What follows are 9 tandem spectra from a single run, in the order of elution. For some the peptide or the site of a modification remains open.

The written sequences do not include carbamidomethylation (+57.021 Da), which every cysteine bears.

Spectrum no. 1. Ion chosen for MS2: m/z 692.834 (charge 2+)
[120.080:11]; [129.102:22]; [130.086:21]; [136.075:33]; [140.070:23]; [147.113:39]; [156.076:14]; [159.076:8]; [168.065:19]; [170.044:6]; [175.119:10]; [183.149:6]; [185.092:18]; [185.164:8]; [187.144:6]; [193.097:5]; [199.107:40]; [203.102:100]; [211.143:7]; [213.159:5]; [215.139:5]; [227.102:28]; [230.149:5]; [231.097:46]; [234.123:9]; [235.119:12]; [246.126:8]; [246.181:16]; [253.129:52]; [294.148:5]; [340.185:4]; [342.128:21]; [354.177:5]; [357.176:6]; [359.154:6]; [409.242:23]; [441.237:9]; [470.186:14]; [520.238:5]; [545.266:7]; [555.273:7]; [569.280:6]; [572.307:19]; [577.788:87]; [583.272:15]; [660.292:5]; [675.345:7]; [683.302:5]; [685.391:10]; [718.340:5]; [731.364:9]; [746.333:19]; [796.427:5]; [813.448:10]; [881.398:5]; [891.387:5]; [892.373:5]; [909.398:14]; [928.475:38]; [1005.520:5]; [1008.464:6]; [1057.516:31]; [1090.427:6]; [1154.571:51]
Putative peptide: TEPEDQLYYVK - 99%
Explained intensity: 66%
Backbone bonds with an ion: 9 of 10
Peak labels: a2 203.102 | y9++ 577.788 | y9 1154.571 | b2 231.097 | internal EP-CO 199.107 | y1 147.113 | y7 928.475 | immonium Y 136.075 | y8 1057.516 | internal EP 227.102 | y3 409.242 | y1-H2O 129.102 | internal PED 342.128 | y1-NH3 130.086 | y4 572.307 | internal PEDQLY 746.333 | y2 246.181 | internal PEDQL 583.272 | internal PEDQ 470.186 | y6 813.448 | y5 685.391 | y9-NH3++ 569.280 | internal DQL 357.176 | internal DQLY 520.238 | y6-NH3 796.427

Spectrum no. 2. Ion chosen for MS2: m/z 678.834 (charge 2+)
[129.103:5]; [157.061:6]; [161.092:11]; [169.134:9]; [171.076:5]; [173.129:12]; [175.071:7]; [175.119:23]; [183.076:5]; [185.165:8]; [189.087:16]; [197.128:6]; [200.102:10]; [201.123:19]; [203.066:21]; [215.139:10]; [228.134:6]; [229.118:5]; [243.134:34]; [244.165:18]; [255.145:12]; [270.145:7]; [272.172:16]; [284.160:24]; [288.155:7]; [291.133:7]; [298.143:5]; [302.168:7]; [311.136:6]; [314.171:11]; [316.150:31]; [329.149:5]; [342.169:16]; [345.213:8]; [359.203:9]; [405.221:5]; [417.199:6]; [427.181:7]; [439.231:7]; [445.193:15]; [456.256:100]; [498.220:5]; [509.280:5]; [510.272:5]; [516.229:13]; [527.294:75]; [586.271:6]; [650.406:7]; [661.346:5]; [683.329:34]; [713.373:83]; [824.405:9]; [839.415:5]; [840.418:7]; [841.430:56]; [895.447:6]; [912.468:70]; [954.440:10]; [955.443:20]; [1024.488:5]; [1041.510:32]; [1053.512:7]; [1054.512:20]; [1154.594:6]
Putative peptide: SDLEAQWAPSPR - 99%
Explained intensity: 69%
Backbone bonds with an ion: 10 of 11
Peak labels: y4 456.256 | y6 713.373 | y5 527.294 | y8 912.468 | y7 841.430 | internal LE 243.134 | y9 1041.510 | b3 316.150 | y1 175.119 | b2 203.066 | internal DL-CO 201.123 | y2 272.172 | b4 445.193 | b5 516.229 | y2-NH3 255.145 | internal LEA 314.171 | internal AQ 200.102 | internal LE-CO 215.139 | y7-NH3 824.405 | y3 359.203 | y4-NH3 439.231 | a2 175.071 | a3 288.155 | b4-H2O 427.181 | a4 417.199 | y8-NH3 895.447 | y10 1154.594 | b5-H2O 498.220 | y9-NH3 1024.488 | y5-H2O 509.280 | b3-H2O 298.143 | internal DL 229.118

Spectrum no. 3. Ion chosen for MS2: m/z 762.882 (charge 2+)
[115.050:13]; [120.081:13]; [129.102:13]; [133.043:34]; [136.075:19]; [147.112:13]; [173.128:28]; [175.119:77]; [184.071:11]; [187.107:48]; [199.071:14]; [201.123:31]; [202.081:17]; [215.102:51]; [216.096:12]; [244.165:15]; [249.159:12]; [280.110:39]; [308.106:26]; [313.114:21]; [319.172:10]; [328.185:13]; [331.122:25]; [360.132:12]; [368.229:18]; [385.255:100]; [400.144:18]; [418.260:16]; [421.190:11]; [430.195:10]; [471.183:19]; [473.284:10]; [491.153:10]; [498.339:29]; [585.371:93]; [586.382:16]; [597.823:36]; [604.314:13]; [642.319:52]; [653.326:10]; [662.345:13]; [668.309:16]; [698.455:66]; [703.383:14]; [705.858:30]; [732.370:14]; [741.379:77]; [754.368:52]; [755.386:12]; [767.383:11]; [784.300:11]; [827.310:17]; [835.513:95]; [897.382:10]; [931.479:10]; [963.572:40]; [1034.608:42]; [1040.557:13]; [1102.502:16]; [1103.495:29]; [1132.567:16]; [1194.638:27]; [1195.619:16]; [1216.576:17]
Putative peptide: [+43.0058]-ASECAQHLSLPLR - 99%
Explained intensity: 57%
Backbone bonds with an ion: 11 of 12
Peak labels: y3 385.255 | y7 835.513 | y5 585.371 | y1 175.119 | y6 698.455 | prec-NH3++ 754.368 | y9 1034.608 | y8 963.572 | y10++ 597.823 | immonium C(cam) 133.043 | internal LS 201.123 | y12++ 705.858 | y4 498.339 | internal LS-CO 173.128 | y10 1194.638 | b3 331.122 | b3-H2O 313.114 | y3-NH3 368.229 | b7 827.310 | b2 202.081 | y7++ 418.260 | b1 115.050 | y11++ 662.345 | internal CAQ 360.132 | b2-H2O 184.071 | y8-H2O++ 473.284 | b4 491.153

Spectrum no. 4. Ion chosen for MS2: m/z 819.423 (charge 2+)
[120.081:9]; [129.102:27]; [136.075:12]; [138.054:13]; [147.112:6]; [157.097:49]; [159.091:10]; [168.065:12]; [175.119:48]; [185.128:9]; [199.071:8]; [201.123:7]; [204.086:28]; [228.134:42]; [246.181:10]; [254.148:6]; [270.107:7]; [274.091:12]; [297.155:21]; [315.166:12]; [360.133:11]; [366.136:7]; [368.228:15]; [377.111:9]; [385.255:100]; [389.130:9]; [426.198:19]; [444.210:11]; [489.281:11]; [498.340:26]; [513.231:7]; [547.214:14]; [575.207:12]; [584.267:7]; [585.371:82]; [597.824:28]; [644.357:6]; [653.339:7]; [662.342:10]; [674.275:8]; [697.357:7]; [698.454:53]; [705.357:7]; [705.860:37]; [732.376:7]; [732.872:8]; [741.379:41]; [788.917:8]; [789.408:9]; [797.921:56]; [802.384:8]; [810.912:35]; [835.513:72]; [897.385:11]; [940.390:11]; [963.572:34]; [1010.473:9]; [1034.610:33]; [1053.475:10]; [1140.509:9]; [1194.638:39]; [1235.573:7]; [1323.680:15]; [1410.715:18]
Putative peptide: [+43.0058]-LASECAQHLSLPLR - 99%
Explained intensity: 73%
Backbone bonds with an ion: 12 of 13
Peak labels: y3 385.255 | y5 585.371 | y7 835.513 | y6 698.454 | b1 157.097 | y1 175.119 | b2 228.134 | y13++ 741.379 | y10 1194.638 | y12++ 705.860 | prec-NH3++ 810.912 | y8 963.572 | y9 1034.610 | y10++ 597.824 | a1 129.102 | y4 498.340 | b3-H2O 297.155 | b4-H2O 426.198 | y12 1410.715 | y11 1323.680 | y3-NH3 368.228 | b3 315.166 | internal CAQ 360.133 | b8 940.390 | b4 444.210 | y11++ 662.342 | b9 1053.475 | internal SEC 377.111 | b10 1140.509 | y13-NH3++ 732.872 | internal LS 201.123 | b11-H2O 1235.573 | y11-H2O++ 653.339

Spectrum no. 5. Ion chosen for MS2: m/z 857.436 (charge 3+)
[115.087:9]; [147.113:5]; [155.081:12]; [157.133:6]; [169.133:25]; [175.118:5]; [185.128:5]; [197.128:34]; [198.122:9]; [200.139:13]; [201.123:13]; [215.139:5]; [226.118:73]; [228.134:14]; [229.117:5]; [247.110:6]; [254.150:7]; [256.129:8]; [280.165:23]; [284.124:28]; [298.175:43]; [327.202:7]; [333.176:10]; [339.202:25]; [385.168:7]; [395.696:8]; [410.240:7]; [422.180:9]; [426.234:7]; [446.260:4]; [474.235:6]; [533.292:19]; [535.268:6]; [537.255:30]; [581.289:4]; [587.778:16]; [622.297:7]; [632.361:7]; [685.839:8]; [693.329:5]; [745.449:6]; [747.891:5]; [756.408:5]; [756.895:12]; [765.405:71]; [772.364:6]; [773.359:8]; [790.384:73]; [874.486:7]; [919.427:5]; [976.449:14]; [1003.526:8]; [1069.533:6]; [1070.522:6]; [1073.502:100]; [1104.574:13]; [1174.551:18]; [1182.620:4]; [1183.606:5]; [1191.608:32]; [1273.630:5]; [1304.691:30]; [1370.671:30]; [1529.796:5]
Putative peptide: DIVMTQ[+0.9840]TPLSLPVTPGEPASISCR - 85%; or DIVMTQTPLSLPVTPGEPASISCR at M+1 - 10%
A deamidated peptide is hard to tell from a heavier isotope of the unmodified one.
Explained intensity: 47%
Backbone bonds with an ion: 12 of 23
Peak labels (first sequence): y10 1073.502 | y7 790.384 | internal PLS 298.175 | y13 1370.671 | y10++ 537.255 | internal PGE 284.124 | internal PLS-H2O 280.165 | y11 1174.551 | y11++ 587.778 | y9 976.449 | a2 201.123 | y3 422.180 | y7++ 395.696 | y13++ 685.839 | internal TPG 256.129 | y7-NH3 773.359 | y5 622.297 | internal TPGE 385.168 | y4 535.268 | y8 919.427 | y6 693.329 | y1 175.118 | b2 229.117 | internal PVTPGE 581.289

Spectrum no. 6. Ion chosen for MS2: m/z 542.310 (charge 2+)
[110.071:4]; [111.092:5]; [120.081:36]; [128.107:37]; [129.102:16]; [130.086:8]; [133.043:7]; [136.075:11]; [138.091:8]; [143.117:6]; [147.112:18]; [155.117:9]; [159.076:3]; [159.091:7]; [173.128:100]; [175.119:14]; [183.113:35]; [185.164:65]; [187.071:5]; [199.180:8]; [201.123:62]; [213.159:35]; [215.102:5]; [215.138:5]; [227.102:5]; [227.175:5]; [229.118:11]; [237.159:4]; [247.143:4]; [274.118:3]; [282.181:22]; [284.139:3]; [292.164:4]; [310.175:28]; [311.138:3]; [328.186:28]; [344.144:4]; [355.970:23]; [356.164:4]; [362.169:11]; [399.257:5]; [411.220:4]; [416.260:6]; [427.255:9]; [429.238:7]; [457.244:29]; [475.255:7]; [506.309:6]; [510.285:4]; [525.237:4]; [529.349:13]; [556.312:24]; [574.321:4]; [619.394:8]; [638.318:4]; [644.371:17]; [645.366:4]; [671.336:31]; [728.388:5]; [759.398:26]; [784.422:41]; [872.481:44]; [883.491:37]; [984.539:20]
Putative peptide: VTVIDVFYK - 99%
Explained intensity: 68%
Backbone bonds with an ion: 8 of 8
Peak labels: a2 173.128 | internal VI-CO 185.164 | b2 201.123 | y6 784.422 | y7 883.491 | immonium F 120.081 | b2-H2O 183.113 | internal VI 213.159 | y5 671.336 | y3 457.244 | y2 310.175 | internal VID 328.186 | y4 556.312 | b3-H2O 282.181 | y8 984.539 | y1 147.112 | y1-H2O 129.102 | internal DVF 362.169 | immonium Y 136.075 | internal ID 229.118 | internal VIDV 427.255 | y1-NH3 130.086 | internal IDVF 475.255 | internal DV 215.102 | internal VF 247.143 | y2-H2O 292.164 | internal DVFY 525.237 | internal FY 311.138

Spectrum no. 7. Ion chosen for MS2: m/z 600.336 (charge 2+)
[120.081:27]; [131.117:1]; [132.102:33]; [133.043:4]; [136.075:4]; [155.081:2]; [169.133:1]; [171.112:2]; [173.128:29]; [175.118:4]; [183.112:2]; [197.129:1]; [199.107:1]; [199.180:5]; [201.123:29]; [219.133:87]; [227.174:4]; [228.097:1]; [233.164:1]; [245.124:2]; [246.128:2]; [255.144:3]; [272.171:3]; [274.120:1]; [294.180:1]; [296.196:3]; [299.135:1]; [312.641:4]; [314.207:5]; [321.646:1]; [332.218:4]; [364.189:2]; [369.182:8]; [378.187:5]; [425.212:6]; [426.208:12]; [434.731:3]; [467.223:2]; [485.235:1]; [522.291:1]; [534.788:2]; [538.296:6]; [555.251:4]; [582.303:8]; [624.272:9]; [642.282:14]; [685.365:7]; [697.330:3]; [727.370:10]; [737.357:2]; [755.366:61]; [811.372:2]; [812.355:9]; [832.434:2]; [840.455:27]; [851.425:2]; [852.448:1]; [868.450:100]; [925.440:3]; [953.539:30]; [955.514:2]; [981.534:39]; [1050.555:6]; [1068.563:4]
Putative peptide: MSLLLSFYLL - 35%
Peak labels: y1 132.102 | immonium F 120.081 | b9-H2O 1050.555 | b9 1068.563 | y2-H2O 227.174 | immonium Y 136.075 | b8 955.514

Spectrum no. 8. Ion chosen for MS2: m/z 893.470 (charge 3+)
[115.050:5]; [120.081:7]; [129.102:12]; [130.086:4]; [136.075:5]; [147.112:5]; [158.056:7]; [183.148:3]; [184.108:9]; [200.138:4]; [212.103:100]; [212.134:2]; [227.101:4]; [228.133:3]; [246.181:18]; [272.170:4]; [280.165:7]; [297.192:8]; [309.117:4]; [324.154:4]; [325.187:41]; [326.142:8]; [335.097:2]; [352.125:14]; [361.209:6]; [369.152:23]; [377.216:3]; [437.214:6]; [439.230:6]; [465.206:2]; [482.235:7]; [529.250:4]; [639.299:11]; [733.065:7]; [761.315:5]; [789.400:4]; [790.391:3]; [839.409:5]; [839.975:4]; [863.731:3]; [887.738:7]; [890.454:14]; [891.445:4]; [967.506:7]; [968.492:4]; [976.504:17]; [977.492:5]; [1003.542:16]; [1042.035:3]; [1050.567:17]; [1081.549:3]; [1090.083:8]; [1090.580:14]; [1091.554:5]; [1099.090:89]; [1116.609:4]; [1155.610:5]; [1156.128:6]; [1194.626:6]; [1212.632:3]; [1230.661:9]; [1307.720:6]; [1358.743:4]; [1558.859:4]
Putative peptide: [+43.0058]-NPNLPPETVDSLKNILTSNNIDVK - 99%
Explained intensity: 74%
Backbone bonds with an ion: 15 of 23
Peak labels: internal PN 212.103 | y20++ 1099.090 | internal PNL 325.187 | b3 369.152 | y2 246.181 | y19++ 1050.567 | y9 1003.542 | y8 890.454 | y20-NH3++ 1090.580 | b3-NH3 352.125 | y1-H2O 129.102 | internal PPETVD 639.299 | y11 1230.661 | internal PN-CO 184.108 | y20-H2O++ 1090.083 | b4 482.235 | b1 158.056 | y3 361.209 | y8-NH3++ 437.214 | y1 147.112 | y21++ 1155.610 | internal PPE 324.154 | y7 789.400 | internal NL-CO 200.138 | internal PE 227.101 | y14 1558.859 | y1-NH3 130.086 | y12 1358.743 | y10 1116.609 | y22++ 1212.632 | y19-NH3++ 1042.035 | internal NL 228.133 | b4-NH3 465.206

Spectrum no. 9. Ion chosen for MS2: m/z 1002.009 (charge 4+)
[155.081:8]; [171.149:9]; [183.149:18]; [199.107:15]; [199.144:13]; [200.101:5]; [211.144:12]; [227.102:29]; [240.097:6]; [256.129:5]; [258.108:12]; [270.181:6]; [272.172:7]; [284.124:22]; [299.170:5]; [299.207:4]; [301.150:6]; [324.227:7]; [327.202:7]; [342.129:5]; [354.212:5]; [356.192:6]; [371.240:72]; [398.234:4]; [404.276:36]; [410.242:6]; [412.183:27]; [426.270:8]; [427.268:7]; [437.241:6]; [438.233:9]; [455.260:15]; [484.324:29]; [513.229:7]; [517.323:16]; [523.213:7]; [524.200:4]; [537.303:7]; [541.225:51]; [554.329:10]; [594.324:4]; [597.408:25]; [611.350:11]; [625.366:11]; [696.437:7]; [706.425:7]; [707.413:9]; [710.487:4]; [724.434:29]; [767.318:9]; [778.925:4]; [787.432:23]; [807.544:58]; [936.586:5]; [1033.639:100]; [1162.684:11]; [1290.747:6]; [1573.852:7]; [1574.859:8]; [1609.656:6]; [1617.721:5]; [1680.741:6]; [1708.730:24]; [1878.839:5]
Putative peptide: VVAQGVGIPEDSIFTMADRGECVPGEQEPEPILIPRV - 90%
Explained intensity: 87%
Backbone bonds with an ion: 16 of 36
Peak labels: y9 1033.639 | y3 371.240 | y7 807.544 | internal PGEQE 541.225 | y7++ 404.276 | b8 724.434 | internal PE 227.102 | y4 484.324 | internal PGEQ 412.183 | y5 597.408 | y14++ 787.432 | internal PGE 284.124 | internal IP-CO 183.149 | y9++ 517.323 | internal PE-CO 199.107 | b5 455.260 | b2 199.144 | internal IP 211.144 | internal EQ 258.108 | b7 611.350 | y10 1162.684 | b6 554.329 | a2 171.149 | b5-NH3 438.233 | b8-NH3 707.413 | internal PG 155.081 | y14 13C 1574.859 | b6-NH3 537.303 | internal PIL 324.227 | internal GVGI 327.202 | b8-H2O 706.425 | y14 1573.852 | a8 696.437 | a5 427.268 | internal PEPI 437.241 | internal VAQG 356.192 | internal EQ-H2O 240.097 | y11 1290.747 | b3 270.181 | internal AQ 200.101 | internal VAQ 299.170 | y8 936.586 | internal PED 342.129 | y3-NH3 354.212 | y5++ 299.207 | y6 710.487 | y14-NH3++ 778.925 | b7-NH3 594.324

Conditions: The sample was obtained from Homo sapiens. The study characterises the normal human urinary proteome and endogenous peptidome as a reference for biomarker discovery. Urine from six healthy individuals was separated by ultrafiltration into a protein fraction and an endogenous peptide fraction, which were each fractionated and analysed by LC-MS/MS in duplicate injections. Experimental condition: material: urine; clinical group: healthy; extract: protein fraction (ultrafiltration retentate, digested); fraction: fraction 3-5; method: LC-MS/MS, Q Exactive. The technique used to fragment the peptides was HCD.